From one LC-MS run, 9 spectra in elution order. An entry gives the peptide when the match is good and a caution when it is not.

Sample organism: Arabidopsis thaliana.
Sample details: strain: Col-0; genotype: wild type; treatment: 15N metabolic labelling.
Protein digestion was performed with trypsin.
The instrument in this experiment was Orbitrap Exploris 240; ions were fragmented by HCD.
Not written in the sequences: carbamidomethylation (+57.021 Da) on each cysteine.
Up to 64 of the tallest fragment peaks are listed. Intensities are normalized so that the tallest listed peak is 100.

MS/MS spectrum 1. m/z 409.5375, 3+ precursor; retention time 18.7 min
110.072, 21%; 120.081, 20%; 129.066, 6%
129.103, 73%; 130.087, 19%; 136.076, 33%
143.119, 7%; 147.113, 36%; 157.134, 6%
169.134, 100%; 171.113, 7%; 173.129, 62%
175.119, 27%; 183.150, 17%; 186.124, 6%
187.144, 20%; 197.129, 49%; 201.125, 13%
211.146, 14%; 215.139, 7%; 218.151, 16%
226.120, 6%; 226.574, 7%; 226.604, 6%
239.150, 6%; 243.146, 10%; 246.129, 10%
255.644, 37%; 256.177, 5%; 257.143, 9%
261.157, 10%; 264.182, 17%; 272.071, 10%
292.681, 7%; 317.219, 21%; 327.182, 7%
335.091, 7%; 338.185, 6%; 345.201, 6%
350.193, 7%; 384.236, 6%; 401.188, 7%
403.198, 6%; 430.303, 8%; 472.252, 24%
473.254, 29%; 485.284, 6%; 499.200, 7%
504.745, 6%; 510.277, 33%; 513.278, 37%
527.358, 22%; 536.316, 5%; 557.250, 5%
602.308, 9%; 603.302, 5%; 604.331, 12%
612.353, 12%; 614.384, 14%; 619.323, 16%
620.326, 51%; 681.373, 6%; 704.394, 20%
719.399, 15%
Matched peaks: [(175.12, "y1"), (510.28, "y4"), (255.64, "y4²⁺"), (201.13, "b2"), (602.31, "b5"), (504.75, "y8-H2O²⁺"), (173.13, "a2"), (110.07, "H immonium")]
Sequences that fit:
#1 SLQCIDPHTR, 90%
Elemental formula: C50H83N17O17S | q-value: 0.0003 | Order taken from the database: S1-L2, Q3-I5, P7-T9
Likely interfering peptide: VRQEVSPIVAK (3+), giving y1 147.11, y2 218.15, b2 256.18, y3 317.22, b3 384.24, y4 430.30, b4 513.28, y5 527.36, b5 612.35

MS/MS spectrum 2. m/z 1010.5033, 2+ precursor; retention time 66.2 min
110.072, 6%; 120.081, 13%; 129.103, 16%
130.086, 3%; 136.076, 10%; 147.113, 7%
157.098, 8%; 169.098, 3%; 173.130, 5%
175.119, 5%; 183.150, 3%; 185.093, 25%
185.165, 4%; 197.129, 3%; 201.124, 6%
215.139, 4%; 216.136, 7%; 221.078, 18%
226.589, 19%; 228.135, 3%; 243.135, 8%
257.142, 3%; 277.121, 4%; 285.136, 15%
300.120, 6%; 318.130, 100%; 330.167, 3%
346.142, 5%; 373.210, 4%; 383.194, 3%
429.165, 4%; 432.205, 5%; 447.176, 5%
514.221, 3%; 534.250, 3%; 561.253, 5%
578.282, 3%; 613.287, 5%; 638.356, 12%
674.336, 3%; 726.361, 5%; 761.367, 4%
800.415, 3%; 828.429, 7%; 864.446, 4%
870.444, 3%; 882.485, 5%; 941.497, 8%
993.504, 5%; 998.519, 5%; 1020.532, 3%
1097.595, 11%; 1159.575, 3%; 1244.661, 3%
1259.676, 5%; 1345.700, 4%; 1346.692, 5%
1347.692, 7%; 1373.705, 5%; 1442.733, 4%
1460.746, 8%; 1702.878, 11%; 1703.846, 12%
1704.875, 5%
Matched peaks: [(147.11, "y1"), (578.28, "y5"), (1259.68, "y11"), (1346.69, "y12"), (285.14, "b2"), (432.21, "b3"), (561.25, "b4"), (674.34, "b5"), (761.37, "b6"), (129.10, "y1-H2O"), (130.09, "y1-NH3"), (216.14, "y2-H2O"), (257.14, "a2"), (110.07, "H immonium"), (120.08, "F immonium"), (1347.69, "y12 iso1")]
Sequences that fit:
#1 FHFELSPMQVLITENSK, 90%
Elemental formula: C92H142N22O27S | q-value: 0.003 | Order taken from the database: F1-H2, P7-I12, T13-S16

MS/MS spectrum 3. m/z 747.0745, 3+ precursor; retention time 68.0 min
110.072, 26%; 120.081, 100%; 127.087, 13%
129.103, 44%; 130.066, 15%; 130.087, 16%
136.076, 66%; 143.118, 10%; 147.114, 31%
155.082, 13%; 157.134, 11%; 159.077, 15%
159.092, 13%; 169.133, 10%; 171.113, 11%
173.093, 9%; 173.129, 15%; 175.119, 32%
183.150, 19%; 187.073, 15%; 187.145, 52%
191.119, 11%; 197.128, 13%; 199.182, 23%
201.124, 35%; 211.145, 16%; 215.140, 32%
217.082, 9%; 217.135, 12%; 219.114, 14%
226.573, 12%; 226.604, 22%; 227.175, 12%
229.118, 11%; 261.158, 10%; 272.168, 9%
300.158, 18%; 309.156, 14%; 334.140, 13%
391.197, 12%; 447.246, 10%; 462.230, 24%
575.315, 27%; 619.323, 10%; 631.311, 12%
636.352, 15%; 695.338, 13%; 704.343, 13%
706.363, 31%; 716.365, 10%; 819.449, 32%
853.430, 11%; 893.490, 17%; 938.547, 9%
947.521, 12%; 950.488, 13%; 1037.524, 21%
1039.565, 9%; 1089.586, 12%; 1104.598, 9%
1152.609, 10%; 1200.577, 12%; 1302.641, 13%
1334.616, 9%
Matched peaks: [(175.12, "y1"), (391.20, "y3"), (462.23, "y4"), (575.32, "y5"), (706.36, "y6"), (819.45, "y7"), (950.49, "y8"), (1037.52, "y9"), (1200.58, "y10"), (215.14, "b2"), (272.17, "b3"), (197.13, "b2-H2O"), (636.35, "b12-H2O²⁺"), (187.15, "a2"), (136.08, "Y immonium")]
Sequences that fit:
#1 TLGLKPNTITYSMLMLASER, 99%
Elemental formula: C98H167N25O30S2 | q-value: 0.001 | Order taken from the database: T1-L2, L4-T10, S18-E19

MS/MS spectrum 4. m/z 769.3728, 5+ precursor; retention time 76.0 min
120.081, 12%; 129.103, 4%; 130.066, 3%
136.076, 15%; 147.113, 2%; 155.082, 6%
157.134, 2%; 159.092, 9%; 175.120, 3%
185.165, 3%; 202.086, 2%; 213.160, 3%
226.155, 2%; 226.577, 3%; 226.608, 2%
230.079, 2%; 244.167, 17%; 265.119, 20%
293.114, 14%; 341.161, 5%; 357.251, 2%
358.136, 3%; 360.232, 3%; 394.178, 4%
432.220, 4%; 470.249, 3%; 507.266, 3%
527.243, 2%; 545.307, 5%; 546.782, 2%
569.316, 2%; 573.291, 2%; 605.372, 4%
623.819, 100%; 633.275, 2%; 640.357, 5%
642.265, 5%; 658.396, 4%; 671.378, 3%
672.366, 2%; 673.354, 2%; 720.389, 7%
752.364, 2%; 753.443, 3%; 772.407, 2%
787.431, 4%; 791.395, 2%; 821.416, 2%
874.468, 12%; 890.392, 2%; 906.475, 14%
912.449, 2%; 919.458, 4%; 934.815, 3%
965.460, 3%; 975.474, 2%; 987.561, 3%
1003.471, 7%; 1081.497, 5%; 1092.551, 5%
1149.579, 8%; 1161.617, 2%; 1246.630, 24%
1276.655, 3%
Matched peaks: [(175.12, "y1"), (470.25, "y4"), (569.32, "y5"), (640.36, "y6"), (753.44, "y7"), (772.41, "y14²⁺"), (230.08, "b2"), (358.14, "b3"), (1246.63, "y23-H2O²⁺"), (202.09, "a2"), (120.08, "F immonium"), (159.09, "W immonium")]
Sequences that fit:
#1 NDQLETAEGLFDHMVEMGGKPSSSTWEILAVGHTR, 60%
Likely interfering peptide: YEPGWWDTFLPK (2+), giving y1 147.11, y2 244.17, b2 293.11, y3 357.25, y5 605.37, b5 633.28, y7 906.48, y8 1092.55, y9 1149.58

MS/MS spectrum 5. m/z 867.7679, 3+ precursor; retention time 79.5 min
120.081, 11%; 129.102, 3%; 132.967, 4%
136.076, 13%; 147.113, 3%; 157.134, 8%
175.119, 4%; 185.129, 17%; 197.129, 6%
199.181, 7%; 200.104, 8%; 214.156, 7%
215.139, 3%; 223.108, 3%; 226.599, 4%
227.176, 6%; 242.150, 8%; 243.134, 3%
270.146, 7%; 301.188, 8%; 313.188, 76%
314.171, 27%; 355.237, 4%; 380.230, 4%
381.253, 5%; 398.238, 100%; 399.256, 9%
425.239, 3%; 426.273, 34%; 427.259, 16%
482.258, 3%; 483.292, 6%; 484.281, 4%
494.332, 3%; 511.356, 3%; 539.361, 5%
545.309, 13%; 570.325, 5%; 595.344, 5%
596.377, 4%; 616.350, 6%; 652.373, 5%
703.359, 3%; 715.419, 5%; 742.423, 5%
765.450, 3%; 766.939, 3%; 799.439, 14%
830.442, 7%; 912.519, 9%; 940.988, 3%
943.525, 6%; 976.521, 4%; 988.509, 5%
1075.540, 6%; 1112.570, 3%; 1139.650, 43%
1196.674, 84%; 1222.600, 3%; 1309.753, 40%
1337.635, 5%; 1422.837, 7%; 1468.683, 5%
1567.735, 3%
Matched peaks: [(175.12, "y1"), (988.51, "y9"), (1075.54, "y10"), (1222.60, "y11"), (1337.64, "y12"), (1468.68, "y13"), (1567.74, "y14"), (940.99, "y17²⁺"), (799.44, "y7-NH3"), (223.11, "a2"), (120.08, "F immonium"), (136.08, "Y immonium")]
Sequences that fit:
#1 YSQTQILTVVMDFSGDIDEGVKR, 90%
Elemental formula: C113H181N29O39S | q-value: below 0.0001 | Order taken from the database: Y1-I6, L7-V9, G15-K22

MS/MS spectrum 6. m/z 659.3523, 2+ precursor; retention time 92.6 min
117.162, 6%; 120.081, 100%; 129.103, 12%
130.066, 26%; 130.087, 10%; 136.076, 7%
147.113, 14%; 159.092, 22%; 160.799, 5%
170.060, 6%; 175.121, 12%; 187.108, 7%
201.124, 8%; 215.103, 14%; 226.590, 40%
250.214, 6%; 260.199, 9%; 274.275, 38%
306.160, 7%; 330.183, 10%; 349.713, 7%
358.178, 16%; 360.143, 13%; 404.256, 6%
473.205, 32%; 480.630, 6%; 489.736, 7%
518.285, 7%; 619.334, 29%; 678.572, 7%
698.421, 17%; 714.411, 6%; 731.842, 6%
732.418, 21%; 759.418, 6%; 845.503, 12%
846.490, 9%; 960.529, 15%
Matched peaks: [(147.11, "y1"), (260.20, "y2"), (518.29, "y4"), (619.33, "y5"), (732.42, "y6"), (845.50, "y7"), (960.53, "y8"), (358.18, "b3"), (473.21, "b4"), (129.10, "y1-H2O"), (130.09, "y1-NH3"), (714.41, "y6-H2O"), (330.18, "a3"), (187.11, "int(VD-CO)"), (215.10, "int(VD)"), (360.14, "int(TEE)"), (120.08, "F immonium")]
Sequences that fit:
#1 [Gln->pyro-Glu]-QFVDLLTEELK, 99%
Elemental formula: C61H96N12O20 | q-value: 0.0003 | Order taken from the database: Q1-V3

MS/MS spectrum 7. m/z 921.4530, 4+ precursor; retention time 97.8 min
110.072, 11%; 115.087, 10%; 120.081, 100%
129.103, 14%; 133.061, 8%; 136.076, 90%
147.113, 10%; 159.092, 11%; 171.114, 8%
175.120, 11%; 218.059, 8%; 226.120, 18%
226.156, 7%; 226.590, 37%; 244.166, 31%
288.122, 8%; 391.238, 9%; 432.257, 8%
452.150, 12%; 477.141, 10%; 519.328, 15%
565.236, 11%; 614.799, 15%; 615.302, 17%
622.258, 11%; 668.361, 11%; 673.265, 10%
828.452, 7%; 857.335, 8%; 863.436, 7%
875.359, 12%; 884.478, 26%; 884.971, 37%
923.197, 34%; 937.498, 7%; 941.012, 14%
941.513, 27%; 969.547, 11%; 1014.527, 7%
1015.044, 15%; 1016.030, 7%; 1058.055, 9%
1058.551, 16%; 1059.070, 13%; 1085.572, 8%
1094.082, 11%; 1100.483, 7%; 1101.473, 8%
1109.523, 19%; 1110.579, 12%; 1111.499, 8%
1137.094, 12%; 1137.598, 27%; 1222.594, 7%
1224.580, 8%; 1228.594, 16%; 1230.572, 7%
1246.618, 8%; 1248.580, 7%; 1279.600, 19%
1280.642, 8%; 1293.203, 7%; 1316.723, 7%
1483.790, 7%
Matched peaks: [(147.11, "y1"), (244.17, "y2"), (391.24, "y3"), (519.33, "y4"), (969.55, "y8"), (884.48, "y16²⁺"), (941.01, "y17²⁺"), (1014.53, "y18²⁺"), (1058.06, "y19²⁺"), (1137.09, "y21²⁺"), (218.06, "b2"), (477.14, "b5"), (673.27, "b7"), (875.36, "b9"), (1100.48, "b11"), (129.10, "y1-H2O"), (226.16, "y2-H2O"), (857.34, "b9-H2O"), (171.11, "int(LG)"), (226.12, "int(PQ)"), (110.07, "H immonium"), (120.08, "F immonium"), (136.08, "Y immonium"), (941.51, "y17²⁺ iso1"), (1058.55, "y19²⁺ iso1"), (1137.60, "y21²⁺ iso1")]
Sequences that fit:
#1 GCGDSPVTTPQFYSASFLGDIGEVIDHVVDKFPK, 90%
Elemental formula: C166H248N40O53S | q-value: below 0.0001 | Order taken from the database: G1-C2, G3-S5, P6-V7, P10-Q11, F12-Y13, S14-A15, G19-D26, H27-D30

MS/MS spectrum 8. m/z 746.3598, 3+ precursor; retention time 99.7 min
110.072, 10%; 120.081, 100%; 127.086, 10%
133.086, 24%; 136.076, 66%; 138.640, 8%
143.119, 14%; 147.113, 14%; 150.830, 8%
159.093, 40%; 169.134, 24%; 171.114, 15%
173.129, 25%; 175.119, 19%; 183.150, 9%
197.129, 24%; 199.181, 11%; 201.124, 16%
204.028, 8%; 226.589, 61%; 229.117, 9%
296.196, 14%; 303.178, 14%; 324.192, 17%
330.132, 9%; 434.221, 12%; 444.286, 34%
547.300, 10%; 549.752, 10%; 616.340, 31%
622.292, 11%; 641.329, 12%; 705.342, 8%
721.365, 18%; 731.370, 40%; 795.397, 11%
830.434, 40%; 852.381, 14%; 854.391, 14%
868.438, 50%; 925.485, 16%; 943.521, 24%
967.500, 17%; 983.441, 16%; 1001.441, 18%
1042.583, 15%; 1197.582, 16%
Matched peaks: [(175.12, "y1"), (303.18, "y3"), (434.22, "y4"), (547.30, "y5"), (721.37, "y7"), (868.44, "y8"), (967.50, "y9"), (324.19, "b3"), (795.40, "b8"), (197.13, "a2"), (296.20, "a3"), (330.13, "int(VDD)"), (120.08, "F immonium")]
Sequences that fit:
#1 [Gln->pyro-Glu]-QLVVDDAAETNMVFSSLMGAR, 90%
Elemental formula: C95H153N25O33S2 | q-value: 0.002 | Order taken from the database: Q1-V3, V4-A8, E9-M12, G19-A20
Likely interfering peptide: MPTFFETFPVVLVDGDGIVR (3+), giving y6 616.34, y7 731.37, y8 830.43, y9 943.52, b8 1001.44

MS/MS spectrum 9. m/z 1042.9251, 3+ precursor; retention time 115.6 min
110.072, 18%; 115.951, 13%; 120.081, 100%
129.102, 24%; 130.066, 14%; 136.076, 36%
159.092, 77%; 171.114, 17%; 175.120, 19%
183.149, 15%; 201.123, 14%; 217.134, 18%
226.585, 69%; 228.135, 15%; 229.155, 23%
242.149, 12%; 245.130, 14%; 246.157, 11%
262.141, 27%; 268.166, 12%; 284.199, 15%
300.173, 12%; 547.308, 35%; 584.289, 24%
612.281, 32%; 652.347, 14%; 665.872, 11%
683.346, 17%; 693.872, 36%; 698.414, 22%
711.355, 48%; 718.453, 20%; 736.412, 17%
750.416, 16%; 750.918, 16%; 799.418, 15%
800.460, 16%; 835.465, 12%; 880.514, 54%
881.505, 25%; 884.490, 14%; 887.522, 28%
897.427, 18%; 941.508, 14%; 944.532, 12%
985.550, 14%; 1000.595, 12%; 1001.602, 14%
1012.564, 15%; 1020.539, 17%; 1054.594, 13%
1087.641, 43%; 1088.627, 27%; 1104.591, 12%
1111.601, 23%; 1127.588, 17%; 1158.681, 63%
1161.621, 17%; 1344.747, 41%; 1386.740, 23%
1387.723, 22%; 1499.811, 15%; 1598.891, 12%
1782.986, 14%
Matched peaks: [(262.14, "y2"), (547.31, "y5"), (887.52, "y8"), (1000.60, "y9"), (1087.64, "y10"), (1158.68, "y11"), (1344.75, "y12"), (884.49, "b8"), (941.51, "b9"), (1054.59, "b10"), (1111.60, "b11"), (1386.74, "b14"), (693.87, "b14²⁺"), (1499.81, "b15"), (750.42, "b15²⁺"), (1598.89, "b16"), (835.47, "b17²⁺"), (1782.99, "b18"), (129.10, "y1-H2O"), (171.11, "int(LG)"), (201.12, "int(SL)"), (228.14, "int(LN)"), (242.15, "int(AGI)"), (284.20, "int(LGL)"), (300.17, "int(LW)"), (120.08, "F immonium"), (159.09, "W immonium"), (750.92, "b15²⁺ iso1"), (1001.60, "y9 iso1")]
Sequences that fit:
#1 SEDRLGLIGLGFAGIVALWASLNLITAIDK, 99%
Elemental formula: C144H236N36O41 | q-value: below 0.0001 | Order taken from the database: S1-I8, F12-G14, N23-I25, T26-I28, D29-K30